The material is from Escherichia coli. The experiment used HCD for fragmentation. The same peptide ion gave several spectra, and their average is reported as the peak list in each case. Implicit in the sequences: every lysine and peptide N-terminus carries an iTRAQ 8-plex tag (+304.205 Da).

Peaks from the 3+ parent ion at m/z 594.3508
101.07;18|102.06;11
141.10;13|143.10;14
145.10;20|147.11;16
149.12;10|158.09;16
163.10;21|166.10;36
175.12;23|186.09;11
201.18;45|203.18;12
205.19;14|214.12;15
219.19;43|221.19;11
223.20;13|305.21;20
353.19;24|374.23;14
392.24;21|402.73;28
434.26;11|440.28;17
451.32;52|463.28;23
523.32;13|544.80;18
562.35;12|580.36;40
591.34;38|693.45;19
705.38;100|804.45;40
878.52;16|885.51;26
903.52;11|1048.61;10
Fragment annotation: 101.07 [imm. Q] | 102.06 [imm. E] | 158.09 [int NA-CO] | 186.09 [int NA] | 214.12 [int NV] | 305.21 [cleaved tag] | 374.23 [y4-NH3++] | 392.24 [b1] | 451.32 [y1] | 463.28 [b2] | 562.35 [y2-H2O] | 580.36 [y2] | 591.34 [b3] | 693.45 [y3] | 705.38 [b4] | 804.45 [b5] | 878.52 [y5] | 885.51 [b6-H2O] | 903.52 [b6]
Plausible peptides:
#1 SAQNVVNALEK	firm
Matched intensity: 55%
Protein: DNA ligase (ligA, P15042)